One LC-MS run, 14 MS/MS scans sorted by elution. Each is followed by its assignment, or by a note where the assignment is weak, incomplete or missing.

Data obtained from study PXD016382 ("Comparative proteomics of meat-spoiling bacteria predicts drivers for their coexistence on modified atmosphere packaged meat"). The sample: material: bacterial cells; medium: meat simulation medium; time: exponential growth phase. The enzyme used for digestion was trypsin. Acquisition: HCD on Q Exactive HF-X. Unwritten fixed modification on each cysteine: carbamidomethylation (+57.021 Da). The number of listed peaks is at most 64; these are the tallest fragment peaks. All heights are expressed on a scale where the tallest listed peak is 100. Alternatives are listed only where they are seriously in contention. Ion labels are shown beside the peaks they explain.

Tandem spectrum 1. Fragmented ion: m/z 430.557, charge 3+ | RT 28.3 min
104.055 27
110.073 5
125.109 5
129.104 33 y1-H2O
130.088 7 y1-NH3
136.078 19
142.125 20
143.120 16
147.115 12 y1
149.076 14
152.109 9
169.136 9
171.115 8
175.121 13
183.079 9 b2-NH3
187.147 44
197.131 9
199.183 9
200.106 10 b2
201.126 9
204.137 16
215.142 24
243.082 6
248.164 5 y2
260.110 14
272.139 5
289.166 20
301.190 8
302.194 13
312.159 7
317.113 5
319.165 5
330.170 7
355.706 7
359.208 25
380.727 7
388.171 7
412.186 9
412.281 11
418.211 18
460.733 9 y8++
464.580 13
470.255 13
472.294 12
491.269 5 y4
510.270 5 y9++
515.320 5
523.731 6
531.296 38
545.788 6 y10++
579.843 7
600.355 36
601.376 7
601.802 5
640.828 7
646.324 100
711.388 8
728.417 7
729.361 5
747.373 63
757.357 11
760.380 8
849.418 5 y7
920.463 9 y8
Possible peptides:
- AQAVADKN(deam)GWTK	0.85
Cleavages seen: 7 of 11 | Measured neutral mass: 1288.649 Da

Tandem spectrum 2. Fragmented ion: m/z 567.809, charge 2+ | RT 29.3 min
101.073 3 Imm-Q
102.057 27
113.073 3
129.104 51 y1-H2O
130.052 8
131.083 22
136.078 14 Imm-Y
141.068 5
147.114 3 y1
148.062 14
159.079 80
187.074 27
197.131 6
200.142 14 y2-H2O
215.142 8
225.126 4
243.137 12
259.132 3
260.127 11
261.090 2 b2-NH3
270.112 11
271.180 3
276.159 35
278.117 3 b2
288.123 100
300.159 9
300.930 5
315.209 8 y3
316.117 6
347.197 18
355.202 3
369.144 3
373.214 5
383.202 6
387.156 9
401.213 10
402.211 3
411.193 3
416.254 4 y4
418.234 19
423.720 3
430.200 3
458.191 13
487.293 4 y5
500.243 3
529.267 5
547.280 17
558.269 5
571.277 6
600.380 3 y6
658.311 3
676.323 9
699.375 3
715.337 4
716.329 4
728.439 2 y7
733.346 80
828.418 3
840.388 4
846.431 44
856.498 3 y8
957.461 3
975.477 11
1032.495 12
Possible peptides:
- YNQQLATPAK as its M+1 isotope	0.90
Cleavages seen: 7 of 9 | Measured neutral mass: 1133.603 Da (M+1 peak)

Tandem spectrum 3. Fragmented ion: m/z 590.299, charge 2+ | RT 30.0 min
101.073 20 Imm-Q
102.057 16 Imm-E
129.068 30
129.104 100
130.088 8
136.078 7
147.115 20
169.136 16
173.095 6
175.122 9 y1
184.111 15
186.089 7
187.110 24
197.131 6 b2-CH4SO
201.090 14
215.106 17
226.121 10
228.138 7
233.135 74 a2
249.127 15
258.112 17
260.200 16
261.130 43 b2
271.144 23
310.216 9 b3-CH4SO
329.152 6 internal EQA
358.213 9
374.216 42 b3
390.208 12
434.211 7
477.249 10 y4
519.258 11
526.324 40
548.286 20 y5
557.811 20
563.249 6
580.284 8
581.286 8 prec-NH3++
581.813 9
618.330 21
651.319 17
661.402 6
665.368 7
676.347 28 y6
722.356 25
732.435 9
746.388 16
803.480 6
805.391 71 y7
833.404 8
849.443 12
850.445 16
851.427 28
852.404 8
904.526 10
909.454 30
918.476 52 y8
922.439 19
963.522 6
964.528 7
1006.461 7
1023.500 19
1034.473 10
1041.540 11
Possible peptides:
- M(ox)LIEQANTSR as its M+1 isotope	0.90
Cleavages seen: 6 of 9 | Measured neutral mass: 1178.583 Da (M+1 peak)

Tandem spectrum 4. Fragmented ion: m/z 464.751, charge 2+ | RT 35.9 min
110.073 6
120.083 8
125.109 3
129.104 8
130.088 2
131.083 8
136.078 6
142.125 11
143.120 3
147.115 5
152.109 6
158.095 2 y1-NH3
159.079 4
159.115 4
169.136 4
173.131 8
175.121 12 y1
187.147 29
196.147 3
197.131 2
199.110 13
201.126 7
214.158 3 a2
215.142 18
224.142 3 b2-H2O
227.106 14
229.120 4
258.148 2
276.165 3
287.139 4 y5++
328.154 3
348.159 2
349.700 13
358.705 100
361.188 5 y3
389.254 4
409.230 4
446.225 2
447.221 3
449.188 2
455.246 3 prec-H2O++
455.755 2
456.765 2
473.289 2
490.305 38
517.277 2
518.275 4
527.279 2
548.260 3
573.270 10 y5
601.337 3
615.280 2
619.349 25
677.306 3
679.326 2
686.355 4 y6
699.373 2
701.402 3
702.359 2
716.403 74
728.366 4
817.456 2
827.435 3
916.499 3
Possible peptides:
- QLLPDGER as its M+1 isotope	0.55
Measured neutral mass: 927.487 Da (M+1 peak)

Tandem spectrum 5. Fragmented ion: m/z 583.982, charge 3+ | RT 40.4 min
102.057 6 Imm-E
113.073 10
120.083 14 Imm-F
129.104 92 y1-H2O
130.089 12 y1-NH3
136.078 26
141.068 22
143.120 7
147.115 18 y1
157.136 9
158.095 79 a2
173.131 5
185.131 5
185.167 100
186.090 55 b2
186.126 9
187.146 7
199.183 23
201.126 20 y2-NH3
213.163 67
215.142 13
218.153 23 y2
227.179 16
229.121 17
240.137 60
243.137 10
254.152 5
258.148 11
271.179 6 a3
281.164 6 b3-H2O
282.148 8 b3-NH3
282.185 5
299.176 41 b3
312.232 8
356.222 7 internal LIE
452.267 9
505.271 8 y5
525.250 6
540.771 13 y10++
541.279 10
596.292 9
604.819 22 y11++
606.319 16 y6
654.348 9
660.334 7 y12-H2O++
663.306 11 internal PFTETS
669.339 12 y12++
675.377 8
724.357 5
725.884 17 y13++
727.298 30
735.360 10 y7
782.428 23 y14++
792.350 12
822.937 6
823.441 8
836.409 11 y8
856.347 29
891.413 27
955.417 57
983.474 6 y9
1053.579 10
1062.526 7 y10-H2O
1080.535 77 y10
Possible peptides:
- NALIEKPFTETSAEAK as its M+1 isotope	0.99
Cleavages seen: 12 of 15 | Measured neutral mass: 1748.924 Da (M+1 peak)

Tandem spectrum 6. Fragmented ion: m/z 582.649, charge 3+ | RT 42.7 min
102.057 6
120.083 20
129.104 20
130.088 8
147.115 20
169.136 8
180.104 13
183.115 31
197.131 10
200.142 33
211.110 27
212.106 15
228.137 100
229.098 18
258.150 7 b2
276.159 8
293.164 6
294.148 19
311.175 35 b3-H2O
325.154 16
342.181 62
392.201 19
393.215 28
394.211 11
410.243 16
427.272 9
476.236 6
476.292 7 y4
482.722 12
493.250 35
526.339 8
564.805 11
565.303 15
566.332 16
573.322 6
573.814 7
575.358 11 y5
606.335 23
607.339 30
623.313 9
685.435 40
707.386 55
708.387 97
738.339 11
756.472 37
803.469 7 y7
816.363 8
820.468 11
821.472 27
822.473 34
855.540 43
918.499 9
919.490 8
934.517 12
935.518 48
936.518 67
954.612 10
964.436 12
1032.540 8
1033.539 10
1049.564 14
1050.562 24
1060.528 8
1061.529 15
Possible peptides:
- KEAIENEQDIVSTIR as its M+1 isotope	0.45
Measured neutral mass: 1744.925 Da (M+1 peak)

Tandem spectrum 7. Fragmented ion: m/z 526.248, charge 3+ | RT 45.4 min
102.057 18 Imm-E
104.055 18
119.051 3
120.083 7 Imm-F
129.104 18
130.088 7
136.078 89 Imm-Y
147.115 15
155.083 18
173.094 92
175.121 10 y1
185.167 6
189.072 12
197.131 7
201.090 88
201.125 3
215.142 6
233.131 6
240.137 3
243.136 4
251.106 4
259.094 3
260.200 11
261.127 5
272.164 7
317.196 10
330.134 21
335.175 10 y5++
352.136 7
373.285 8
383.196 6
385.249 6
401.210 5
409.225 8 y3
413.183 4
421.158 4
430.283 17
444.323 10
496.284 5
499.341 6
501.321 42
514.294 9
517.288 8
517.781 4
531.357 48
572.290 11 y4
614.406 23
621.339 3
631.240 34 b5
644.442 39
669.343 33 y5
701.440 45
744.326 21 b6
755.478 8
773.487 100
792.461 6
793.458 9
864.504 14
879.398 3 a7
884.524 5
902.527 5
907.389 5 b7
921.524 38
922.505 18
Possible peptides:
- DREDDIYPYFSR as its M+1 isotope	0.90
Cleavages seen: 6 of 11 | Measured neutral mass: 1575.722 Da (M+1 peak)

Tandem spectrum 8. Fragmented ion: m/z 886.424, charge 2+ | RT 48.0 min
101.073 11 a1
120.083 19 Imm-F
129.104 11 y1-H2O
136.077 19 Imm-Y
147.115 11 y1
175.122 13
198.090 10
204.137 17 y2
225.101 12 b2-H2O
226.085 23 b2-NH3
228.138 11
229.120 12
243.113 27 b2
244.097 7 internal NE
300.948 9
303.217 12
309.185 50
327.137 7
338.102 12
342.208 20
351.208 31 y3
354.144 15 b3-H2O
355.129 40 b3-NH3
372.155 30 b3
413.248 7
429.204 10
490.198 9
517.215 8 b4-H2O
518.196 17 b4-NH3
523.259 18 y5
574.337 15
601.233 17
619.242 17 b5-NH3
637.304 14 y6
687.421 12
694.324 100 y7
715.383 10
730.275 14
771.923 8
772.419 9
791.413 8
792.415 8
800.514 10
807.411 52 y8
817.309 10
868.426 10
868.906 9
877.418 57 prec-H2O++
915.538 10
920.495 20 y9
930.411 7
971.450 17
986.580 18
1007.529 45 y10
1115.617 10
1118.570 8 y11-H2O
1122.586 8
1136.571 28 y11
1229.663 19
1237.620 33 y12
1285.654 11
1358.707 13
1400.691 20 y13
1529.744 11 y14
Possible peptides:
- QNEYTESLIGNGN(deam)FGK	0.90
- QNEYTESLIGN(deam)GNFGK	0.05
Localization is not certain.
Cleavages seen: 13 of 15 | Measured neutral mass: 1770.833 Da

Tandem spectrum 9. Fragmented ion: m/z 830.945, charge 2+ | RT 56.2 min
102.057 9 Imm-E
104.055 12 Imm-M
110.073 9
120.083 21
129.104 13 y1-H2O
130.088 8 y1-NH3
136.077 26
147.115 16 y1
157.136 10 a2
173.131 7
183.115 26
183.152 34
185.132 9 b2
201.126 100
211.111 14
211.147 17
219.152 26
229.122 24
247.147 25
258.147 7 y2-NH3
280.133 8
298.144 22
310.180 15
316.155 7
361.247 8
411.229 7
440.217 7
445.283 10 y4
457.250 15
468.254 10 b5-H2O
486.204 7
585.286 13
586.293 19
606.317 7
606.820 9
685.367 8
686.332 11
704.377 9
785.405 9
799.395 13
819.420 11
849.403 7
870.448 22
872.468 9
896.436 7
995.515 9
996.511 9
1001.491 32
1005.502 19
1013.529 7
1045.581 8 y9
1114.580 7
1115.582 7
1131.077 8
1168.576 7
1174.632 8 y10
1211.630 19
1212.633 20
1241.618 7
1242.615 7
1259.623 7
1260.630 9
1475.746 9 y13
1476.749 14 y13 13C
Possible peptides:
- ALTEAEMDLLQGIQK as its M+1 isotope	0.85
Cleavages seen: 5 of 14 | Measured neutral mass: 1659.875 Da (M+1 peak)

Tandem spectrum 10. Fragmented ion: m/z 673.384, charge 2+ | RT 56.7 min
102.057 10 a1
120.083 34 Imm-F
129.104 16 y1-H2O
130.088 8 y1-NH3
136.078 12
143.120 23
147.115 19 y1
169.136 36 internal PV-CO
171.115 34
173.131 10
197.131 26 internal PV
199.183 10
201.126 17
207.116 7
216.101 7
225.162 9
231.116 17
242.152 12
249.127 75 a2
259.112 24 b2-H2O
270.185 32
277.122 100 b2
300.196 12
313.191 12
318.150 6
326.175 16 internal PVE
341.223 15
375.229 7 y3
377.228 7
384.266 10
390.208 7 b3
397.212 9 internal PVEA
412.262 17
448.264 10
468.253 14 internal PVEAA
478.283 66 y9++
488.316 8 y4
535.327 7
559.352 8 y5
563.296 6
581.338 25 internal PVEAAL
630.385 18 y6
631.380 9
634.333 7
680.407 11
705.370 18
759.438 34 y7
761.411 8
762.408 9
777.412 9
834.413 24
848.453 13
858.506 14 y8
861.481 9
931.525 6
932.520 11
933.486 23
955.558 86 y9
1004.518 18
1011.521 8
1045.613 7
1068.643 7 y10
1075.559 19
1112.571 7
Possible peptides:
- EFLPVEAALVEK as its M+1 isotope	0.99
Cleavages seen: 9 of 11 | Measured neutral mass: 1344.753 Da (M+1 peak)

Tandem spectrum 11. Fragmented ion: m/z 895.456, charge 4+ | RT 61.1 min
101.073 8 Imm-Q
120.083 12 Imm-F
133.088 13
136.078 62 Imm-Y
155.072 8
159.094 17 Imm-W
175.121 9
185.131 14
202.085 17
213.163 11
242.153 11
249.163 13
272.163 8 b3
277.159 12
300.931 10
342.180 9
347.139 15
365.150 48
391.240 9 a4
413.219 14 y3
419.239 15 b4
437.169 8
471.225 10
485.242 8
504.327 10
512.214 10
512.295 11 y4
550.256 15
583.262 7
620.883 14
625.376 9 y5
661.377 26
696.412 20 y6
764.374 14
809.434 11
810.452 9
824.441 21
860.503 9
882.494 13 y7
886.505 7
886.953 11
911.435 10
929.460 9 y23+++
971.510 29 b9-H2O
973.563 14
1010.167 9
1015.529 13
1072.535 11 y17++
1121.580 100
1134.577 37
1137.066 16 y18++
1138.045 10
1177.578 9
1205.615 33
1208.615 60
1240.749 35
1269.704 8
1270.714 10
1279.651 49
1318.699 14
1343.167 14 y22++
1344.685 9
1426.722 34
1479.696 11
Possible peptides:
- LGTFIQMTPDSIEDLNERDLQDYWAIVHEK as its M+2 isotope	0.90
Cleavages seen: 11 of 29 | Measured neutral mass: 3577.795 Da (M+2 peak)

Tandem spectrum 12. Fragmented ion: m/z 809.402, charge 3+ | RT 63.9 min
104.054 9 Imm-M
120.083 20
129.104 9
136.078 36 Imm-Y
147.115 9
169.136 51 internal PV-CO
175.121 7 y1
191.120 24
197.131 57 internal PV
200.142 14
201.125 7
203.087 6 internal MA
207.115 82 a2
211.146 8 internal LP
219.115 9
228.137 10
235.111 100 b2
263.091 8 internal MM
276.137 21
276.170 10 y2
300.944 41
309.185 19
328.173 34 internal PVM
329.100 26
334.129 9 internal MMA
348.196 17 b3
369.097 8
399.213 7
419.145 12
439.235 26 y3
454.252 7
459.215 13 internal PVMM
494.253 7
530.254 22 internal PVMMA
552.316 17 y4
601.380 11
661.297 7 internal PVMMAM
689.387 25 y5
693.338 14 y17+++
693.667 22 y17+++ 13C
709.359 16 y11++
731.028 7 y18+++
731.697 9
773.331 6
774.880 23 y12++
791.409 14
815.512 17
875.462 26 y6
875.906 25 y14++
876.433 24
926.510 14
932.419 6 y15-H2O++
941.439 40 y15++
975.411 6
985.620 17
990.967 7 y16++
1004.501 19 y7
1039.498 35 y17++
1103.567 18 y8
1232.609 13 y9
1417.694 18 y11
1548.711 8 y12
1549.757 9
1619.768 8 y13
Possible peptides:
- AYLPVMMAMGQEVEWHLYTR as its M+1 isotope	0.99
Cleavages seen: 17 of 19 | Measured neutral mass: 2425.184 Da (M+1 peak)

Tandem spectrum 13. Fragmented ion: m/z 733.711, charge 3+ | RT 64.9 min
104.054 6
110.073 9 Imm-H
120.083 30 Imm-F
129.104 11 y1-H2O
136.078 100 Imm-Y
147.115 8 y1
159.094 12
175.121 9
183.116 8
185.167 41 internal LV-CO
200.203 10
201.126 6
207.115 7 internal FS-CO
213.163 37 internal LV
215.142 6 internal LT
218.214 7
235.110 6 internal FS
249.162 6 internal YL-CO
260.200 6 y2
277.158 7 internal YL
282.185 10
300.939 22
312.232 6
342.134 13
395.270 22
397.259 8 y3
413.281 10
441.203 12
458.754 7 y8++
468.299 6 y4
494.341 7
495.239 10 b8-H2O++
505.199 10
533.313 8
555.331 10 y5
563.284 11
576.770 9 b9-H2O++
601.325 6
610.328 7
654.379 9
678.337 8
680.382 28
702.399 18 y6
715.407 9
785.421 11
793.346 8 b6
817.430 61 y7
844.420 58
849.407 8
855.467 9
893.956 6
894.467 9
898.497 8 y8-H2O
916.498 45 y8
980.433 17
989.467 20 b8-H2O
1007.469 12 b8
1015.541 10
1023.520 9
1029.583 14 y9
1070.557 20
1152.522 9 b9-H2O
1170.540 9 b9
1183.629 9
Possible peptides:
- (carb)-DFTKEELTYLVDFSAHLK	0.35
Measured neutral mass: 2198.111 Da

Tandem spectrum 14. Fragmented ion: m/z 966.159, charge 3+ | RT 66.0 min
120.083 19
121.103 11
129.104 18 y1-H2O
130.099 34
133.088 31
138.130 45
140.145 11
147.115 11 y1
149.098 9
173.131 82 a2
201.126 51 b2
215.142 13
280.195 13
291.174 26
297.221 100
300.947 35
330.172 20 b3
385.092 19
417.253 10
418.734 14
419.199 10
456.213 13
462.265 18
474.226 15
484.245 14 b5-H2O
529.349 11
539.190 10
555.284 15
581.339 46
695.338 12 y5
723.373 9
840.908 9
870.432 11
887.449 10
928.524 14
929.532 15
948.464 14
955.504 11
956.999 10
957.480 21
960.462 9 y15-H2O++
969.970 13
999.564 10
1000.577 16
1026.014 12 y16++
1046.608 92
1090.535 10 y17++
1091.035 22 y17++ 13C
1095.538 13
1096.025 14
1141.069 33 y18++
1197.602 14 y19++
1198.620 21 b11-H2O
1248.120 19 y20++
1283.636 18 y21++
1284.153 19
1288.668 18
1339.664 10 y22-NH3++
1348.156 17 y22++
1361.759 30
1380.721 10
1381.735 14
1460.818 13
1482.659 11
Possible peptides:
- SIEATLTELEEVVDWEKEVQQYEK as its M+1 isotope	0.90
Cleavages seen: 9 of 23 | Measured neutral mass: 2895.455 Da (M+1 peak)